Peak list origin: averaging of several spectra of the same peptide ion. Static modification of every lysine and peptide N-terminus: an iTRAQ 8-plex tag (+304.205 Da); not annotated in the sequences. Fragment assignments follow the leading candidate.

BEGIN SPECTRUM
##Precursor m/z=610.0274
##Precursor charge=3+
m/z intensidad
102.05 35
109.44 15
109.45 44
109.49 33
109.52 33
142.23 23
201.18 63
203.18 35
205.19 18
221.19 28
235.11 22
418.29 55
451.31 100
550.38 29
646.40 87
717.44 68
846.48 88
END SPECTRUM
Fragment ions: 451.31: y1+, 550.38: y2+, 418.29: b1+, 646.40: b3+, 717.44: b4+, 846.48: b5+, 102.05: immonium E
Sequences that fit:
- LDLAEVADFVK, high
Modified residues: only the fixed ones
Matched intensity: 60%
Bond coverage: 6 of 10
Protein: ATP-citrate synthase alpha chain protein 3 (ACLA-3, O80526)

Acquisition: The analysed material came from Arabidopsis thaliana. Fragmentation mode: HCD.